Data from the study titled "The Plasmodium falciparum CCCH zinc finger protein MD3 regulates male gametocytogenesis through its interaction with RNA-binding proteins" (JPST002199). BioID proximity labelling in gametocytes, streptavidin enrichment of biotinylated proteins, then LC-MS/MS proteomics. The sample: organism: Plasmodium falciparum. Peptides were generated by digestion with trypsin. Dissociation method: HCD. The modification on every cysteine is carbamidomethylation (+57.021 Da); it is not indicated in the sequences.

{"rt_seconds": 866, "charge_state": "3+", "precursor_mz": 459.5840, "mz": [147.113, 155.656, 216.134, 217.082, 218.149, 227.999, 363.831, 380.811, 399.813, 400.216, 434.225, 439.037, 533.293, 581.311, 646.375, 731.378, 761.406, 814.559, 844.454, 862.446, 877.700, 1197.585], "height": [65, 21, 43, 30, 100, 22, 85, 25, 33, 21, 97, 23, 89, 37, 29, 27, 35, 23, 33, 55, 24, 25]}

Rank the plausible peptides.
SKNGKTDIVSEAK (prob. 99%)

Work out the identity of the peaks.
218.149 -> y2, 434.225 -> y4, 533.293 -> y5, 147.113 -> y1, 862.446 -> y8, 216.134 -> b2, 581.311 -> y11^2+, 761.406 -> y7, 844.454 -> b8, 217.082 -> internal-TD, 646.375 -> y6, 731.378 -> b7

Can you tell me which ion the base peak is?
That peak, m/z 218.149, is y2: the last 2 residues (AK), charge 1+.

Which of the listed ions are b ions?
b2, b7 and b8.

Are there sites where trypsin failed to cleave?
2 altogether: after K2 and K5.